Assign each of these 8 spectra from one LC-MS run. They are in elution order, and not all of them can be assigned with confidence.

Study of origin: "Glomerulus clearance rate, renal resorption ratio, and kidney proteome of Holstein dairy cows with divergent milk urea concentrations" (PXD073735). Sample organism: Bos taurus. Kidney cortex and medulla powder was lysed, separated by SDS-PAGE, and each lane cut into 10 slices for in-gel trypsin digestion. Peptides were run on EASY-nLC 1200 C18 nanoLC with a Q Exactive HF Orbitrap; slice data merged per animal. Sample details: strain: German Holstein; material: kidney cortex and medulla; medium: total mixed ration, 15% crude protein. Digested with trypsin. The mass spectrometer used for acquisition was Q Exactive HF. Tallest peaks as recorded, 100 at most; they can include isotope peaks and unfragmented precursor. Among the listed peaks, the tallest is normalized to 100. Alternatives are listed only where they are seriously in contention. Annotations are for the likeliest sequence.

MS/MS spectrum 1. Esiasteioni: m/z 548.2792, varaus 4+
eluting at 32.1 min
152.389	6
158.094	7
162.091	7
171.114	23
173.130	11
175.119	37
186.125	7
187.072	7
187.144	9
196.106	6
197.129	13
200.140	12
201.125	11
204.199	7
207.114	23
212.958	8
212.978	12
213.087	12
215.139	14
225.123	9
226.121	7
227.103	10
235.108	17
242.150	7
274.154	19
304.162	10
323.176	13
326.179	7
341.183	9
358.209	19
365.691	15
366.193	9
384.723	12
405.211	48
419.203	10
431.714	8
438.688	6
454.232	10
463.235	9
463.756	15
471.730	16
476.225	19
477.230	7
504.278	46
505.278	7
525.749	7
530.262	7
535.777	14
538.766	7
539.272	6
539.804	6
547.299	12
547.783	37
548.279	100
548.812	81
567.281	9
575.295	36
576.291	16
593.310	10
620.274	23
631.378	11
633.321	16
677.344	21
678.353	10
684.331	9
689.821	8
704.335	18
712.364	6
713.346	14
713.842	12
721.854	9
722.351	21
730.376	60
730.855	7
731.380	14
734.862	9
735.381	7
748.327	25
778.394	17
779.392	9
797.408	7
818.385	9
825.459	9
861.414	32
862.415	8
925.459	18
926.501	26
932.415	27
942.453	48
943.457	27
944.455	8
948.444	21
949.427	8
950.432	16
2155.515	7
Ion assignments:
y1+ 175.119
y2+ 304.162
y3+ 405.211
y4+ 504.278
y5+ 633.321
y6+ 730.376
y6++ 365.691
y8+ 942.453
y8++ 471.730
y9++ 535.777
b6+ 593.310
b7+ 722.351
b10+ 950.432
b15++ 730.855
y1-NH3+ 158.094
y6-H2O+ 712.364
y6-NH3+ 713.346
b2-H2O+ 225.123
b4-H2O+ 419.203
b5-H2O+ 476.225
b6-H2O+ 575.295
b7-H2O+ 704.335
b9-H2O+ 818.385
b10-H2O+ 932.415
b15-H2O++ 721.854
a2+ 215.139
p++++ 548.279
int. LG 171.114
int. VT-CO 173.130
int. EG 187.072
int. AK 200.140
int. VT 201.125
int. PD 213.087
int. PE 227.103
int. KPD 341.183
y6++ 13C 366.193
b5-H2O+ 13C 477.230
y4+ 13C 505.278
y6+ 13C 731.380
y8+ 13C 943.457
y8+ 13C2 944.455
Proposed sequence: ELGHGVEGGNVAKPDPEVTER (0.90)
Mods: none | Chemical formula: C92H148N28O34 | Cleavages seen: 11 of 20

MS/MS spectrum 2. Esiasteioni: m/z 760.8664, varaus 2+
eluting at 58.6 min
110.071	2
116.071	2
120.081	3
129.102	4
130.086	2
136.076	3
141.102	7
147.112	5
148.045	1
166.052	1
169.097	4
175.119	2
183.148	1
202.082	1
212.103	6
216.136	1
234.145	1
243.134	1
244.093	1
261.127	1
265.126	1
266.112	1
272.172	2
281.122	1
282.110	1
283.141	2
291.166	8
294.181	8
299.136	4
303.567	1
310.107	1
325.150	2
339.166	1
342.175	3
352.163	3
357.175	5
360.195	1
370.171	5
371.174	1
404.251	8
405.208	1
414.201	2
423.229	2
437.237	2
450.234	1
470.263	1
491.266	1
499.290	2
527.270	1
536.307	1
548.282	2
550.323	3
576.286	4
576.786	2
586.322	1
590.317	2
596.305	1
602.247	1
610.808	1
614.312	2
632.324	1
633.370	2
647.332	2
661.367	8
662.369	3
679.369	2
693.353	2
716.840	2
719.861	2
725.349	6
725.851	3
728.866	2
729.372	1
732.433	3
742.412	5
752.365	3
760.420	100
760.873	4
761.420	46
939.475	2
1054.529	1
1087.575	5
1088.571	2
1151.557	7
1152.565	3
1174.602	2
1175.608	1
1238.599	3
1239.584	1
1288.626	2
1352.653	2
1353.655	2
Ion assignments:
y1+ 147.112
y2+ 294.181
y3+ 423.229
y4+ 536.307
y5+ 679.369
y7+ 939.475
y8+ 1054.529
y9+ 1151.557
y9++ 576.286
y10+ 1238.599
y11+ 1352.653
y12++ 725.349
b2+ 169.097
b3+ 283.141
b4+ 370.171
y1-H2O+ 129.102
y1-NH3+ 130.086
y3-H2O+ 405.208
y5-H2O+ 661.367
y10-CH4SO+ 1174.602
y10-H2O++ 610.808
y12-CH4SO++ 693.353
y12-NH3++ 716.840
b3-H2O+ 265.126
b3-NH3+ 266.112
b4-H2O+ 352.163
a2+ 141.102
a4+ 342.175
p-CH4SO++ 728.866
p-NH3++ 752.365
p++ 760.873
int. NS 202.082
int. PN 212.103
int. IE 243.134
int. M(ox)L 261.127
int. PNS-H2O 281.122
int. PNS 299.136
immonium F 120.081
b4+ 13C 371.174
y9++ 13C 576.786
y5-H2O+ 13C 662.369
y12++ 13C 725.851
p-CH4SO++ 13C 729.372
y9+ 13C 1152.565
y10-CH4SO+ 13C 1175.608
y11+ 13C 1353.655
Proposed sequence: APNSPDM(ox)LE(me)IEFK (0.60) / APNSPDM(ox)LEIE(me)FK (0.30)

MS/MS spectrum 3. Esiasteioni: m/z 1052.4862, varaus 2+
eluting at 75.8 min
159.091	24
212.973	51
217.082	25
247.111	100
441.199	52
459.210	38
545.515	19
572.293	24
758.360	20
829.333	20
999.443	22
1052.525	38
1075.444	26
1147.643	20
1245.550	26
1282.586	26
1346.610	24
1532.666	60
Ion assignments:
y2+ 247.111
y9+ 1075.444
y11+ 1245.550
y12+ 1346.610
y13+ 1532.666
b4+ 459.210
b5+ 572.293
b6+ 758.360
b4-H2O+ 441.199
int. DT 217.082
immonium W 159.091
Proposed sequence: LEDTLWTGLTDTHVQM(ox)PM (0.85) / something unlisted (0.15)
Mods: oxidation on M16 | Chemical formula: C91H142N22O31S2 | Cleavages seen: 6 of 17

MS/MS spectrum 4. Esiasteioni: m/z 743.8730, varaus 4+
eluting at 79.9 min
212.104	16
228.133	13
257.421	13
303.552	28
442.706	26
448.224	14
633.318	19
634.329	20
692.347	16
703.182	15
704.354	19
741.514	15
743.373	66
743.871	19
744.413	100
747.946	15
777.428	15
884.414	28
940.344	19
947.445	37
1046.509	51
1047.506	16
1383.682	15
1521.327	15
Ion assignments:
y6+ 633.318
y7+ 704.354
y9+ 947.445
y10+ 1046.509
b2+ 228.133
b9+ 884.414
y13-H2O+ 1383.682
y13-H2O++ 692.347
y10+ 13C 1047.506
Proposed sequence: QVEGAAQEAVTSAGTAVQQVVDQATEAGQK with an M+1 precursor (0.60) / something unlisted (0.40)

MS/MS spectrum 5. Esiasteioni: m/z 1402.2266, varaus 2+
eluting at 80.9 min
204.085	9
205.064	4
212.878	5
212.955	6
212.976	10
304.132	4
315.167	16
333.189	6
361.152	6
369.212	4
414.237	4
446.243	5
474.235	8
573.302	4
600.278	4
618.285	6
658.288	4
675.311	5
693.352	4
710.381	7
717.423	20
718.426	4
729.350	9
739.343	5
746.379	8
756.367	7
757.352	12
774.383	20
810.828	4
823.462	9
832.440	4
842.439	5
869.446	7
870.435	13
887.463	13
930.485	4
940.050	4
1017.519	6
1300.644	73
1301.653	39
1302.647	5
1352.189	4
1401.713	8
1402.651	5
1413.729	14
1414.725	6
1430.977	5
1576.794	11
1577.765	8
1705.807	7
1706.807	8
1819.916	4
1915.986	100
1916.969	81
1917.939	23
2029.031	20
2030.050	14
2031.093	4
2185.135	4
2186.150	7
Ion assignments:
y3+ 333.189
y7+ 717.423
y8+ 832.440
y10+ 1017.519
y13+ 1300.644
y14+ 1413.729
y15+ 1576.794
y16+ 1705.807
y18+ 1915.986
y19+ 2029.031
y21+ 2185.135
b3+ 315.167
b4+ 414.237
b6+ 618.285
b7+ 675.311
b8+ 774.383
b9+ 887.463
b6-H2O+ 600.278
b7-NH3+ 658.288
b8-CH4SO+ 710.381
b8-H2O+ 756.367
b8-NH3+ 757.352
b9-CH4SO+ 823.462
b9-H2O+ 869.446
b9-NH3+ 870.435
p++ 1401.713
int. GM(ox) 205.064
int. VGM(ox) 304.132
int. VGM(ox)G 361.152
y7+ 13C 718.426
y13+ 13C 1301.653
y13+ 13C2 1302.647
y14+ 13C 1414.725
y16+ 13C 1706.807
y19+ 13C 2030.050
y21+ 13C 2186.150
Proposed sequence: SNLVGM(ox)GVIPLEYLPGENADTLGLTGR with an M+1 precursor (0.99)
Mods: oxidation on M6 | Chemical formula: C122H200N32O41S | Cleavages seen: 14 of 26

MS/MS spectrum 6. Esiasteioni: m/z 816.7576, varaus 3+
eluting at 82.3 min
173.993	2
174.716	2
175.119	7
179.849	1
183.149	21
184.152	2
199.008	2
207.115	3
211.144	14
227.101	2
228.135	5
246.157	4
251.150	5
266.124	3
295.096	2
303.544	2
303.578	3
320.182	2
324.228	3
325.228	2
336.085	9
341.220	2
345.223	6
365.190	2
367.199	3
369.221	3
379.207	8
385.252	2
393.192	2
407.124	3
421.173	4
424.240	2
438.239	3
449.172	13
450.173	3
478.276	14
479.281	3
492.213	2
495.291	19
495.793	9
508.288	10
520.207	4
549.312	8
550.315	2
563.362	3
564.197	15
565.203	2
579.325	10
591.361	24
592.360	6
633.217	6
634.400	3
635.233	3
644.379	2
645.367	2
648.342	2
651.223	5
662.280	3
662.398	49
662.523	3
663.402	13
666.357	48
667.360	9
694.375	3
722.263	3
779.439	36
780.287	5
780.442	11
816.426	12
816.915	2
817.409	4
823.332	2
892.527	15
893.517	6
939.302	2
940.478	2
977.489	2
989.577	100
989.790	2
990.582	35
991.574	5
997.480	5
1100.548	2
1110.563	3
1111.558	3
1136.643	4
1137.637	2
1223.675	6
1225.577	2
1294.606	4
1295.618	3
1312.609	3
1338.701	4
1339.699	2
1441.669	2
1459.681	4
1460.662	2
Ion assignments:
y1+ 175.119
y2+ 246.157
y3+ 345.223
y4+ 508.288
y5+ 579.325
y6+ 666.357
y7+ 779.439
y8+ 892.527
y9+ 989.577
y9++ 495.291
y10+ 1136.643
y11+ 1223.675
y12+ 1338.701
b2+ 251.150
b3+ 379.207
b4+ 478.276
b5+ 591.361
b6+ 662.398
b9+ 997.480
b10+ 1110.563
b11+ 1225.577
b12+ 1312.609
b13+ 1459.681
y6-H2O+ 648.342
y18-NH3++ 977.489
b6-H2O+ 644.379
b6-NH3+ 645.367
b12-H2O+ 1294.606
b13-H2O+ 1441.669
a5+ 563.362
a6+ 634.400
int. PL-CO 183.149
int. PL 211.144
int. QV 228.135
int. HQ 266.124
int. PLL 324.228
int. PSC(triox) 336.085
int. QVL 341.220
int. HQV 365.190
int. APSC(triox) 407.124
int. PSC(triox)L 449.172
int. PSC(triox)LD 564.197
int. PSC(triox)LDS 651.223
int. PL-CO 13C 184.152
int. PSC(triox)L 13C 450.173
b4+ 13C 479.281
y9++ 13C 495.793
int. PSC(triox)LD 13C 565.203
b5+ 13C 592.360
b6+ 13C 663.402
y6+ 13C 667.360
y7+ 13C 780.442
y9+ 13C 990.582
b10+ 13C 1111.558
y10+ 13C 1137.637
b12-H2O+ 13C 1295.618
y12+ 13C 1339.699
Proposed sequence: IHQVLAPSC(triox)LDSFPLLSAYVAR (0.85) / something unlisted (0.15)
Mods: trioxidation on C9 | Chemical formula: C110H174N28O33S | Cleavages seen: 18 of 21

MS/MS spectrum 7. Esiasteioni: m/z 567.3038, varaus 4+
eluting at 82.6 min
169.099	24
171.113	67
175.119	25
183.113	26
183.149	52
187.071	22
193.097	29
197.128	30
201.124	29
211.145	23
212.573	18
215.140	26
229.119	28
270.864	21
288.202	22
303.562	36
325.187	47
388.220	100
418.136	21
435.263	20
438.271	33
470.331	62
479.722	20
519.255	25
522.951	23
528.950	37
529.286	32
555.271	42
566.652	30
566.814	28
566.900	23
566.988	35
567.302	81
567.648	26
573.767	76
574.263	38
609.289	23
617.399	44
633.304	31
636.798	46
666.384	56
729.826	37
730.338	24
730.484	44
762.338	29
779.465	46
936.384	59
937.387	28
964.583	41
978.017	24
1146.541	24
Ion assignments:
y4+ 388.220
y5+ 519.255
y6+ 633.304
y7+ 762.338
y8+ 936.384
y10+ 1146.541
y10++ 573.767
y11++ 609.289
b2+ 229.119
b6+ 666.384
b7+ 779.465
a2+ 201.124
int. PIN 325.187
int. C(pam)EN 418.136
int. LPIN 438.271
y10++ 13C 574.263
y8+ 13C 937.387
Proposed sequence: LDLPINIVGLAPLC(pam)ENMPSGK with an M+1 precursor (0.99)
Mods: propionamide on C14 | Chemical formula: C100H169N25O30S2 | Cleavages seen: 10 of 20

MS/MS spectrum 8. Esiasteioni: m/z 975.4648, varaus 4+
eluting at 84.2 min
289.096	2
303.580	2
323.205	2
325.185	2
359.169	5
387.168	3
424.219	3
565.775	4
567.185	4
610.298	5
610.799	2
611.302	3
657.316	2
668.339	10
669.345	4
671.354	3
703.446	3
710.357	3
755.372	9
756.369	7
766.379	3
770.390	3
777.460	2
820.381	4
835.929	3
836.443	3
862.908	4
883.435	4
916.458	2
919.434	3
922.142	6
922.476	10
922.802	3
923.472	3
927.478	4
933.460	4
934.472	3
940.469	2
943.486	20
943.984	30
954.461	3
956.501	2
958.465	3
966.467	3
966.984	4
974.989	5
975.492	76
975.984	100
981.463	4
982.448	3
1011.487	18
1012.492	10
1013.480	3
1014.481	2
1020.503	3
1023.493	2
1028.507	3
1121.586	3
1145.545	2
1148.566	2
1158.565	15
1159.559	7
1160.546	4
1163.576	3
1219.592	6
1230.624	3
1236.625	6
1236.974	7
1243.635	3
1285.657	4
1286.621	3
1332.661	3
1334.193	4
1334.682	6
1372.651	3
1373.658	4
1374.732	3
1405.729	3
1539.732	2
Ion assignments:
y4+ 424.219
y6+ 668.339
y7+ 755.372
y8+ 883.435
y9+ 954.461
y10+ 1011.487
y11+ 1158.565
y13+ 1372.651
y28++ 1539.732
b6+ 657.316
b7+ 820.381
b8+ 933.460
b9+ 1020.503
b10+ 1148.566
b11+ 1219.592
b11++ 610.298
b12+ 1332.661
b14++ 766.379
b8-NH3+ 916.458
b10-H2O++ 565.775
b19-H2O++ 1028.507
int. PFGG 359.169
b11++ 13C 610.799
b11++ 13C2 611.302
y6+ 13C 669.345
y7+ 13C 756.369
y10+ 13C 1012.492
y11+ 13C 1159.559
y13+ 13C 1373.658
Proposed sequence: DLDKANYLSQALQAGTVWVN(deam)C(pam)YDVFGAQSPFGGYK with an M+1 precursor (0.70) / DLDKANYLSQALQAGTVWVNC(pam)YDVFGAQSPFGGYK with an M+2 precursor (0.10) / DLDKANYLSQALQ(deam)AGTVWVNC(pam)YDVFGAQSPFGGYK with an M+1 precursor (0.10)